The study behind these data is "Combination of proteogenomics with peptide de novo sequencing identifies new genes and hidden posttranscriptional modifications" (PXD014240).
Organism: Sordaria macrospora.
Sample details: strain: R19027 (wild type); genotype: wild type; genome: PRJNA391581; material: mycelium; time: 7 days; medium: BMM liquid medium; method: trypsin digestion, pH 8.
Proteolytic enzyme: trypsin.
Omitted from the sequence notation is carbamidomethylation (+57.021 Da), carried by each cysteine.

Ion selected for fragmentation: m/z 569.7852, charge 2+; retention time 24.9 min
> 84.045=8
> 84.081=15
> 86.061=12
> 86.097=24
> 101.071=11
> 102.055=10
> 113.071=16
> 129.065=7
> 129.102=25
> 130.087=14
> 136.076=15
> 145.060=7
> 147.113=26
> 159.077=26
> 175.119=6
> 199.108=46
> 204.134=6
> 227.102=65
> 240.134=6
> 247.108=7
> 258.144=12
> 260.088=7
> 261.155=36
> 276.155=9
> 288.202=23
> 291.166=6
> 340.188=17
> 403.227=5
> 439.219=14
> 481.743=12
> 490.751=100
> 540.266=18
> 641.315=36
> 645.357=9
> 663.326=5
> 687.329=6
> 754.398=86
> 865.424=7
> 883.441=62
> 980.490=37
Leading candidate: GTPELTTYEK (99%)
Mods: none
Theoretical neutral mass: 1137.5554 Da
Error: +0.4 ppm
Explained intensity: 80%
Backbone bonds with an ion: 8 of 9
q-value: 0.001
From protein: Alcohol dehydrogenase-like N-terminal domain-containing protein (SMACR_05859, A0A8S8ZFX1)
Neutral mass: 1137.556 Da
Cleavage: one end was not made by the enzyme
Order not shown by the fragments: G1-T2
Assignments:
84.045 immonium E-H2O
84.081 immonium K-NH3
86.097 immonium L/I
102.055 immonium E
129.102 y1-H2O
130.087 y1-NH3
136.076 immonium Y
147.113 y1
159.077 b2
199.108 TP internal
227.102 PE internal
258.144 y2-H2O
276.155 y2
340.188 PEL internal
439.219 y3
481.743 y8-H2O²⁺
490.751 y8²⁺
540.266 y4
641.315 y5
754.398 y6
865.424 y7-H2O
883.441 y7
980.490 y8